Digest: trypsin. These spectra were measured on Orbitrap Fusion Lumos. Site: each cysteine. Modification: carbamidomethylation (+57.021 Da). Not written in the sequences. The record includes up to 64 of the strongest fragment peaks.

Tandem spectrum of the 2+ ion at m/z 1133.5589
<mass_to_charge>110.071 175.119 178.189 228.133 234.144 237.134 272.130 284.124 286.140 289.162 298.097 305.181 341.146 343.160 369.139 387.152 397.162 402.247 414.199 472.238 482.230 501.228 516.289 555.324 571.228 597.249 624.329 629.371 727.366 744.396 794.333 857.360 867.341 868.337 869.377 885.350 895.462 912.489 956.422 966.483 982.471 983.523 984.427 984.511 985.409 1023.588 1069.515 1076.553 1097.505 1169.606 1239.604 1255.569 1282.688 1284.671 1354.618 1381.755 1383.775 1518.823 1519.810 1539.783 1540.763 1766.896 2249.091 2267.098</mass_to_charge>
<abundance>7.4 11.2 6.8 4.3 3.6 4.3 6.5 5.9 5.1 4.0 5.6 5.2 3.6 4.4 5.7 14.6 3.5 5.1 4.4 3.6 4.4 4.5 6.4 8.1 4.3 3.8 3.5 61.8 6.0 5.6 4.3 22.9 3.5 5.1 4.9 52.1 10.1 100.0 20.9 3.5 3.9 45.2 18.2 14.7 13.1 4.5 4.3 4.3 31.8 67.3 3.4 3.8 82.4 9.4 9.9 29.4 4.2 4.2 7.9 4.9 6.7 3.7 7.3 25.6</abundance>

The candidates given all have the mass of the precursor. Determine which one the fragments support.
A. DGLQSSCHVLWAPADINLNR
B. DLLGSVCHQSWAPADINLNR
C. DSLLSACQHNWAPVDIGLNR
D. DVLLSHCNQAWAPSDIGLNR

A fits best. Series b and y, matched ions: 19 for A, 11 for B, 3 for C and 3 for D.

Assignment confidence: 0.99
Interpreted peaks: immonium H = 110.071, y1 = 175.119, int(IN) = 228.133, int(HV) = 237.134, int(PAD) = 284.124, b3 = 286.140, y2 = 289.162, int(CH) = 298.097, int(DIN) = 343.160, int(CHV) = 397.162, y3 = 402.247, b4 = 414.199, b5 = 501.228, y4 = 516.289, b6-NH3 = 571.228, y5 = 629.371, y6-NH3 = 727.366, y6 = 744.396, a8 = 857.360, b8-H2O = 867.341, b8 = 885.350, y8-NH3 = 895.462, y8 = 912.489, a9 = 956.422, y17-NH3^2 = 982.471, y9 = 983.523, b9 = 984.427, a10 = 1069.515, b10 = 1097.505, y10 = 1169.606, y11 = 1282.688, b12 = 1354.618, y12 = 1381.755, y13 = 1518.823